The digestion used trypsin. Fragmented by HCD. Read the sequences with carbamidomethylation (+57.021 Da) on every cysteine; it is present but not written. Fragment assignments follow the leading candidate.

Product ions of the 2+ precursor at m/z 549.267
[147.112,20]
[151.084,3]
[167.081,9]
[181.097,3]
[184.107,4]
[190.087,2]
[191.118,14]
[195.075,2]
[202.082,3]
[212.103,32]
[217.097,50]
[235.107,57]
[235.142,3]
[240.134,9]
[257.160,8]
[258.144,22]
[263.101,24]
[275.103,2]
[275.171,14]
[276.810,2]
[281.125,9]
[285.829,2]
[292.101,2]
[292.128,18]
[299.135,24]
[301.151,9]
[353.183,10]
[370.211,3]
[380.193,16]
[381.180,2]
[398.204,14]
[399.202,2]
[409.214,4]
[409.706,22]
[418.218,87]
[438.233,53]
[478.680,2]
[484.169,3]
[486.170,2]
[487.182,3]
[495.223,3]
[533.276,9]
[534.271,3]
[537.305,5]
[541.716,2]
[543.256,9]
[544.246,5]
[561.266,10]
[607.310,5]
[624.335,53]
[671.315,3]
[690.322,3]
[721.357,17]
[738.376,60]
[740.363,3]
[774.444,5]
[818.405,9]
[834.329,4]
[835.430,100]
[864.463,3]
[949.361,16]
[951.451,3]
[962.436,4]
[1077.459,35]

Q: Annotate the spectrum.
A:
y1 +K 147.112
y2 +Q 275.171
y3 +Y 438.233
y4 +V 537.305
y5 +S 624.335
y6 +N 738.376
y7 +P 835.430
y7^2+ 418.218
b2 +FD 263.101
y2-H2O 257.160
y2-NH3 258.144
y5-NH3 607.310
y6-NH3 721.357
y7-NH3 818.405
y7-H2O^2+ 409.214
y7-NH3^2+ 409.706
a2 235.107
internal-PN-CO 184.107
internal-NS 202.082
internal-PN 212.103
internal-PNS-H2O 281.125
internal-YQ 292.128
internal-PNS 299.135
internal-NSV 301.151
internal-PNSV 398.204
internal-PNSVY 561.266

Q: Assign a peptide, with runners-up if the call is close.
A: FDPNSVYQK (confident)

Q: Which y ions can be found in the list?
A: y1, y2, y3, y4, y5, y6 and y7.